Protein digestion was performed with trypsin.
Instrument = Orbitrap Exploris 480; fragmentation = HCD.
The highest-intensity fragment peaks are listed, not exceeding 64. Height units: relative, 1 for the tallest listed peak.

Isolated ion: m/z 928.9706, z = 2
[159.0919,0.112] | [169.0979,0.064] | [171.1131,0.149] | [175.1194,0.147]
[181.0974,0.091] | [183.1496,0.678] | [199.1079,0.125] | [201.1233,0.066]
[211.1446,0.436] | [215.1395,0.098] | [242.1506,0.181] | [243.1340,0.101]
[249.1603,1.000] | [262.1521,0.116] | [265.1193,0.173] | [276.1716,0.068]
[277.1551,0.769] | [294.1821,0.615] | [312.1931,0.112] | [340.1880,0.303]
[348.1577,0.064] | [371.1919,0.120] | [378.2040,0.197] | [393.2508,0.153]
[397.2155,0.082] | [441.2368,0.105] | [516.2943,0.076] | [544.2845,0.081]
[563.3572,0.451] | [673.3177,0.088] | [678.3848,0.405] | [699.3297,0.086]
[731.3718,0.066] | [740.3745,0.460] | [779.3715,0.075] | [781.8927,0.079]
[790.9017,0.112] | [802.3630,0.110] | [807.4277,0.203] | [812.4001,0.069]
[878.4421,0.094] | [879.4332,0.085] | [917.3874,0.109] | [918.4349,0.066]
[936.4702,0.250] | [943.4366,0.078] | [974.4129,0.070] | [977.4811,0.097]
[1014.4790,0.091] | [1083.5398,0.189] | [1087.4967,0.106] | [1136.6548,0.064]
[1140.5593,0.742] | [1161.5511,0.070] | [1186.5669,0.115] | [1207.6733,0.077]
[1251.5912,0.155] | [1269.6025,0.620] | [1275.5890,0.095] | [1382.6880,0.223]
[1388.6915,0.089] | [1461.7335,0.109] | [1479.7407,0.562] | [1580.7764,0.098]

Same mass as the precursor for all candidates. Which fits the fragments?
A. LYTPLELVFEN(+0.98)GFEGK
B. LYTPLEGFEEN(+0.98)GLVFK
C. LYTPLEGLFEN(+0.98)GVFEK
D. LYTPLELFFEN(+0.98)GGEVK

B fits best.

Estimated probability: 99%
Peak annotations:
171.1131  int. GL
181.0974  int. TP-H2O
183.1496  int. PL-CO
199.1079  int. TP
211.1446  int. PL
215.1395  int. LE-CO
243.1340  int. LE
249.1603  a2
265.1193  int. YT
276.1716  y2-H2O
277.1551  b2
294.1821  y2
312.1931  int. TPL
340.1880  int. PLE
378.2040  b3
393.2508  y3
441.2368  int. TPLE
563.3572  y5
673.3177  int. PLEGFE
678.3848  y6
731.3718  y13-H2O++
740.3745  y13++
781.8927  y14-H2O++
790.9017  y14++
807.4277  y7
936.4702  y8
1083.5398  y9
1140.5593  y10
1161.5511  b10-H2O
1251.5912  y11-H2O
1269.6025  y11
1382.6880  y12
1461.7335  y13-H2O
1479.7407  y13
1580.7764  y14